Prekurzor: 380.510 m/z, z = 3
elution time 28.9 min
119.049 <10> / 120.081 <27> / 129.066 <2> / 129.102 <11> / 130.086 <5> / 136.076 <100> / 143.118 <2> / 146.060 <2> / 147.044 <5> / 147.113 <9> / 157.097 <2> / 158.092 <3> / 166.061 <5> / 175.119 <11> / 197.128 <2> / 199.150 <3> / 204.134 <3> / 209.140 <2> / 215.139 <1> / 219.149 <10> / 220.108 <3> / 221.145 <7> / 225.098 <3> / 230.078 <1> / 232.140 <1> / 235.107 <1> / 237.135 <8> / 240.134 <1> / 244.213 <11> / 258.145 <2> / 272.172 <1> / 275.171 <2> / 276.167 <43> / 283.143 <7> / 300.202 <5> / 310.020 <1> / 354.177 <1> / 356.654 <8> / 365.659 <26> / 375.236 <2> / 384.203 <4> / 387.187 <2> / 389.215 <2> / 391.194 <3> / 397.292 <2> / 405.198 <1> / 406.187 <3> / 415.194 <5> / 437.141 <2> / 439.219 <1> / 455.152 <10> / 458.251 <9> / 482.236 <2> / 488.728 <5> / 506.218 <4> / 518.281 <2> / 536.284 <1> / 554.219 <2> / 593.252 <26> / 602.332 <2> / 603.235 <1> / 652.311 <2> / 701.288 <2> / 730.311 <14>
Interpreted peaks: y1 +R at 175.119, y2 +T at 276.167, y3 +D at 391.194, y4 +D at 506.218, y5 +S at 593.252, y6 +H at 730.311, y6²⁺ at 365.659, y7²⁺ +V at 415.194, y8²⁺ +F at 488.728, y1-NH3 at 158.092, y6-H2O²⁺ at 356.654, y7-H2O²⁺ at 406.187, a2 at 283.143, internal VH-CO at 209.140, internal HS at 225.098, internal VH at 237.135, internal FVH at 384.203, internal HSDD at 455.152, imm F at 120.081, imm Y at 136.076
Rank 1: YFVHSDDTR
Confidence: 99%
Competing matches: none close
Modifications: none | Molecular formula: C50H70N14O17 | Theoretical neutral mass: 1138.5043 Da | Share of listed intensity explained: 68% | Bond coverage: 8 of 8 | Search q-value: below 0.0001 | Neutral mass: 1138.508 Da | Order not fixed by the main ion series: none

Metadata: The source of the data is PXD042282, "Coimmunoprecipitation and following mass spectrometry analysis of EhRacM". The sample was taken from Entamoeba histolytica HM-1:IMSS. The sample: strain: HM-1:IMSS; material: trophozoites; genotype: HA-EhRacM overexpression; treatment: DSP crosslinking; medium: BIS medium; extract: anti-HA co-immunoprecipitation eluate. Protease for the digest: trypsin. Spectra from Orbitrap Fusion Lumos.